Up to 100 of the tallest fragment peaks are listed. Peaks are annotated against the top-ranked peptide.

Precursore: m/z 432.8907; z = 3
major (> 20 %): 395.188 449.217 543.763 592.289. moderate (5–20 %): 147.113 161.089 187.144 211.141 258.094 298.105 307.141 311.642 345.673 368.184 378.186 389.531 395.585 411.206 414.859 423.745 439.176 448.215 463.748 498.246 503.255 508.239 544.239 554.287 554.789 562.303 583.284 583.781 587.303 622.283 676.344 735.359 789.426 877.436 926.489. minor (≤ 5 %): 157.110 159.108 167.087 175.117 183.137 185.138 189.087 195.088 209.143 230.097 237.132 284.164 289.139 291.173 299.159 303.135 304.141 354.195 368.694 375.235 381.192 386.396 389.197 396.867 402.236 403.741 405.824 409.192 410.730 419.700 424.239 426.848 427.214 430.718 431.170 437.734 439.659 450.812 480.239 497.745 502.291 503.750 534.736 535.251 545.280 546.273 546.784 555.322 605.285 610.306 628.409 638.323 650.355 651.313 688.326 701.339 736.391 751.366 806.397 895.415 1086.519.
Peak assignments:
147.113	y1
211.141	b2
307.141	y2
368.184	b6++
427.214	prec-NH3+++
449.217	y4
463.748	y8++
480.239	a4
508.239	b4
535.251	y9-NH3++
543.763	y9++
545.280	y5-NH3
562.303	y5
583.781	y10-NH3++
592.289	y10++
676.344	y6
735.359	b6
789.426	y7
926.489	y8
1086.519	y9
Peptide call: LPC(cam)HLNLAAC(cam)K (99%)
Chemical formula: C55H93N17O15S2
Calculated monoisotopic mass: 1295.6478 Da
Matched intensity: 42%
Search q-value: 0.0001
From protein: Tetratricopeptide repeat-containing protein (TGME49_229490, S8GB91)
Protein positions: 183-193
Protein's organism: Toxoplasma gondii
Neutral mass: 1295.650 Da

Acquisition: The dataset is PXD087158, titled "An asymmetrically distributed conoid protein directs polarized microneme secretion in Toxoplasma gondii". The sample comes from Toxoplasma gondii ME49. Recorded for this sample: extract: streptavidin enrichment of biotinylated proteins, in-gel tryptic digest. Peptides were generated by digestion with trypsin.